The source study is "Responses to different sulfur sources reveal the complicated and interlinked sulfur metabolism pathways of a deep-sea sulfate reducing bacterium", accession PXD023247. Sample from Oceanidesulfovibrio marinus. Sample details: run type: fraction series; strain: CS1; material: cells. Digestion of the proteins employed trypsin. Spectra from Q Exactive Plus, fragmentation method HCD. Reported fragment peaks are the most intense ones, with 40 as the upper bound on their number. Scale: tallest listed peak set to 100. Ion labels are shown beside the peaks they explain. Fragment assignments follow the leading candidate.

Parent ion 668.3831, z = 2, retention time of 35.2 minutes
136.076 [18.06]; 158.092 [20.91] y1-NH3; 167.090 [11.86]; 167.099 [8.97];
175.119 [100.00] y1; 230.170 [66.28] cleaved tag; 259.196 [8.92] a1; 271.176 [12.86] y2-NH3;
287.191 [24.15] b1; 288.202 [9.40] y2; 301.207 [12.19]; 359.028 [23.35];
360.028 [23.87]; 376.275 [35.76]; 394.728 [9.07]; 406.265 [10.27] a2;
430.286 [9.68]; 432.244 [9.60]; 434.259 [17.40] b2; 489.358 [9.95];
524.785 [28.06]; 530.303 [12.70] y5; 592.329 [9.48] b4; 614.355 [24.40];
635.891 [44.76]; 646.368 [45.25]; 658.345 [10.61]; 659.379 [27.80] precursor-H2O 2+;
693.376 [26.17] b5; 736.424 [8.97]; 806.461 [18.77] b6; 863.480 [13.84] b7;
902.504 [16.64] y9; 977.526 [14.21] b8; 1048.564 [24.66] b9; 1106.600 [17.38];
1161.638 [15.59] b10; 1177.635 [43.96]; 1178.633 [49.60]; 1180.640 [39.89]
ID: (tmt)-GFGTTIGNALR
Assignment confidence: confident
Mods: a TMT 6/10/11-plex tag on the N-terminus; Share of listed intensity explained: 48%; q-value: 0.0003; Protein's organism: Oceanidesulfovibrio marinus; Neutral mass: 1334.752 Da; Order not fixed by the main ion series: G3-T4